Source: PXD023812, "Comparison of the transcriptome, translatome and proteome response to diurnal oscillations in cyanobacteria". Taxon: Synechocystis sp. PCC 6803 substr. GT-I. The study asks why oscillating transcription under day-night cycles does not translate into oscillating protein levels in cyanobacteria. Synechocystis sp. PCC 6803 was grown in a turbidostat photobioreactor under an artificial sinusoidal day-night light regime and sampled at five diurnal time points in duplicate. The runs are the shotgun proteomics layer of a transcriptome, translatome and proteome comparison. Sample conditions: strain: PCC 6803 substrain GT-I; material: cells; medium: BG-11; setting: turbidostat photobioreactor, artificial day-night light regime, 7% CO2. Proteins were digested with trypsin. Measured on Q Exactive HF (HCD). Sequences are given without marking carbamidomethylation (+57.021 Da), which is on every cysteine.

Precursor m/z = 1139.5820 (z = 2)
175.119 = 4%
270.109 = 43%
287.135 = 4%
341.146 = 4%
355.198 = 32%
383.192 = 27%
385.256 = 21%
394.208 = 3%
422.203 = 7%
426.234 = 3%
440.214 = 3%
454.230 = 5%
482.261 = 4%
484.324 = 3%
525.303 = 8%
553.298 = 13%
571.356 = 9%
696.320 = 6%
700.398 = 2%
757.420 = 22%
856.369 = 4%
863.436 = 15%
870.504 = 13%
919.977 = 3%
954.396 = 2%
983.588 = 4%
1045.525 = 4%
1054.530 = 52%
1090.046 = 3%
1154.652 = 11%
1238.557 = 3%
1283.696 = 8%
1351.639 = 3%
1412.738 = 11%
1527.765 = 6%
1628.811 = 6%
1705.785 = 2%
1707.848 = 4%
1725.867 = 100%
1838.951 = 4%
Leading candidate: VAPGDIPTDEEGNIIGESVPIR (near certain, 99%)
Modified residues: none
Elemental formula: C98H160N26O36
Calculated mass: 2277.1489 Da
Mass error: +0.3 ppm
Share of listed intensity explained: 85%
Bonds covered: 17 of 21
Source protein: DNA-directed RNA polymerase subunit beta (rpoB, P77965)
Position in protein: 472-493
Taxon: Synechocystis sp.
Fragment matches:
175.119 = 4% <y1>
270.109 = 43% <int(PGD)>
287.135 = 4% <?>
341.146 = 4% <int(APGD)>
355.198 = 32% <?>
383.192 = 27% <int(PGDI)>
385.256 = 21% <y3>
394.208 = 3% <?>
422.203 = 7% <b5-H2O>
426.234 = 3% <?>
440.214 = 3% <b5>
454.230 = 5% <?>
482.261 = 4% <?>
484.324 = 3% <y4>
525.303 = 8% <a6>
553.298 = 13% <b6>
571.356 = 9% <y5>
696.320 = 6% <?>
700.398 = 2% <y6>
757.420 = 22% <y7>
856.369 = 4% <?>
863.436 = 15% <y16++>
870.504 = 13% <y8>
919.977 = 3% <y17++>
954.396 = 2% <?>
983.588 = 4% <y9>
1045.525 = 4% <y20-H2O++>
1054.530 = 52% <y20++>
1090.046 = 3% <y21++>
1154.652 = 11% <y11>
1238.557 = 3% <?>
1283.696 = 8% <y12>
1351.639 = 3% <?>
1412.738 = 11% <y13>
1527.765 = 6% <y14>
1628.811 = 6% <y15>
1705.785 = 2% <?>
1707.848 = 4% <y16-H2O>
1725.867 = 100% <y16>
1838.951 = 4% <y17>